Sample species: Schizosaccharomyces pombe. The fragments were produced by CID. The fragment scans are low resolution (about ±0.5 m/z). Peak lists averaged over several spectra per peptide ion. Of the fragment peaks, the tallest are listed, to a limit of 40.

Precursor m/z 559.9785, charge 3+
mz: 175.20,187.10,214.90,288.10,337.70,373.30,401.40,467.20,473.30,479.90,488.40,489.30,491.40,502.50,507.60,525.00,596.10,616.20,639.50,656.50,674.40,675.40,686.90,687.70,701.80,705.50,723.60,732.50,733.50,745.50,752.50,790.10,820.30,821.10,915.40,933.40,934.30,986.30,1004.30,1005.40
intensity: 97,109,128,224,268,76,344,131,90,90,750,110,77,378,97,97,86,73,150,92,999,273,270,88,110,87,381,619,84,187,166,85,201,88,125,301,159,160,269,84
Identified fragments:
* 175.20 = y1+
* 187.10 = a2+
* 214.90 = b2+
* 288.10 = y2+
* 337.70 = y5++
* 373.30 = y6++
* 401.40 = y3+
* 467.20 = b8++
* 473.30 = b4-H2O+
* 488.40 = y4+
* 489.30 = y4+ 13C
* 491.40 = b4+
* 502.50 = b9++
* 596.10 = b10++
* 639.50 = b11++
* 674.40 = y5+
* 675.40 = y5+ 13C
* 686.90 = b12-H2O++
* 705.50 = b6+
* 723.60 = y12-H2O++
* 732.50 = y12++
* 745.50 = y6+
* 752.50 = b13++
* 820.30 = b7+
* 915.40 = b8-H2O+
* 933.40 = b8+
* 934.30 = b8+ 13C
* 1004.30 = b9+
* 1005.40 = b9+ 13C
Putative peptide: TIFETLDLAWSLLR
How sure: 0.99
Mods: none
Monoisotopic mass: 1676.9138 Da
Bonds covered: 10 of 13
Source protein: V-type proton ATPase subunit B (vma2, P31411)
Position in protein: 450-463
Protein's organism: Schizosaccharomyces pombe